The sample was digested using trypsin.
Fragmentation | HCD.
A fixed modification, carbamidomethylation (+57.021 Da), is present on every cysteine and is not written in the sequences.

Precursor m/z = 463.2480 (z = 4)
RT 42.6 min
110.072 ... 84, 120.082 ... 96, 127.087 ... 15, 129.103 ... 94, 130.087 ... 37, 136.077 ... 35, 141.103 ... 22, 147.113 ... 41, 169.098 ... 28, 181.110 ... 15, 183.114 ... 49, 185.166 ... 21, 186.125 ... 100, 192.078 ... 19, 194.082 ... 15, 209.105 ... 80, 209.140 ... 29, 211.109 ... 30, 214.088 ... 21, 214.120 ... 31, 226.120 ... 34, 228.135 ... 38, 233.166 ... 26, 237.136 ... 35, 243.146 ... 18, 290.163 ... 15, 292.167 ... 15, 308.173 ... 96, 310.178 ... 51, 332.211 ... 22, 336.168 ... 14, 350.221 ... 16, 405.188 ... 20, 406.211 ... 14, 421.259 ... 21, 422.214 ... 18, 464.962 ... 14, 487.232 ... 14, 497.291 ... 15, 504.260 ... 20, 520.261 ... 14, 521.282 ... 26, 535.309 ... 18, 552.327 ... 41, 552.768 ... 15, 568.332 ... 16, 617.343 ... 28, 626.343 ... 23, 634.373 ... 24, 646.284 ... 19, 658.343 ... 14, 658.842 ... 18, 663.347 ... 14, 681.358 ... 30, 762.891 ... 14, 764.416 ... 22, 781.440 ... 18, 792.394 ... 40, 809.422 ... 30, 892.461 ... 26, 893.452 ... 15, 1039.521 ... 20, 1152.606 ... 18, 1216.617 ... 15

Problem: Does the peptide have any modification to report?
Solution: Yes, the peptide is modified: oxidation on M9.

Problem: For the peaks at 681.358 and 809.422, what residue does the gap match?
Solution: Spacing 128.064 -> glutamine (Q), residue mass 128.059.

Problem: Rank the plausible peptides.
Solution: {"LNVAHVLFM(ox)QENKYK": "99%"}

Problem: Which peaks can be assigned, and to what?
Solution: H immonium at 110.072, F immonium at 120.082, y1-H2O at 129.103, y1-NH3 at 130.087, Y immonium at 136.077, y1 at 147.113, b2-NH3 at 211.109, b2 at 228.135, y2-H2O at 292.167, int. VAH at 308.173, y2 at 310.178, int. HVL at 350.221, y9+++ at 406.211, int. AHVL at 421.259, int. NVAH at 422.214, int. HVLF at 497.291, b9++ at 521.282, b5 at 535.309, y4 at 552.327, b6-NH3 at 617.343, y10-CH4SO++ at 626.343, b6 at 634.373, y10++ at 658.343, y10++ isotope at 658.842, y5-H2O at 663.347, y5 at 681.358, y6-NH3 at 792.394, y6 at 809.422, y7-CH4SO at 892.461, y8-CH4SO at 1039.521, b10-NH3 at 1152.606, y9 at 1216.617

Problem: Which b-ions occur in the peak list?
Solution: b2, b5, b6 and b9.

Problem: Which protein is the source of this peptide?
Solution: Intraflagellar transport protein 70B (IFT70B, Q8N4P2), residues 462 to 476 (other genes whose proteins hold it: 1).

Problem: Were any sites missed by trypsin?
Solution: No cut occurred after K13, so the count is 1.

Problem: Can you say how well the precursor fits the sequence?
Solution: The theoretical value, m/z 463.2462, yields a relative error of +3.9 ppm.